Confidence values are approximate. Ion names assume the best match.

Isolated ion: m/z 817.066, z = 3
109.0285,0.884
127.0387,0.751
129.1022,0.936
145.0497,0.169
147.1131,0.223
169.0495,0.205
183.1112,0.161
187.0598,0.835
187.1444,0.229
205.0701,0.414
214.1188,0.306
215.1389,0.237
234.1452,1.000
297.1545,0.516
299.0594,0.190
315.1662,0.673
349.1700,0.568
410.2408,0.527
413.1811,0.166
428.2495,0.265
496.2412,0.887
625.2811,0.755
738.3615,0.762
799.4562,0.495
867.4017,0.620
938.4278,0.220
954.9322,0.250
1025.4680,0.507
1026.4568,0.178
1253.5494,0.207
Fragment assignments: y1 at 147.1131, y2 at 234.1452, y3 at 349.1700, y4 at 496.2412, y5 at 625.2811, y6 at 738.3615, y7 at 867.4017, y8 at 938.4278, y9 at 1025.4680, y12 at 1253.5494, y19 2+ at 954.9322, b3 at 214.1188, b4 at 315.1662, b5 at 428.2495, y1-H2O at 129.1022, b4-H2O at 297.1545, b5-H2O at 410.2408, internal TL-CO at 187.1444, internal TL at 215.1389
Likeliest peptide: GGVTLIKGPSGNDGGNSAEIEFDSK
Posterior probability: 99%
Modified residues: none
Monoisotopic mass: 2448.1769 Da
Matched intensity: 69%
Bond coverage: 14 of 24
Source protein: GPI anchored protein, putative (AFUA_4G09600, Q4WPK6)
Residues: 498-522
Termini: one end was not made by the enzyme
Order not fixed by the main ion series: G1-V3, K7-D13, G14-N16

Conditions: Digestion enzyme: trypsin. Acquisition instrument: Q Exactive.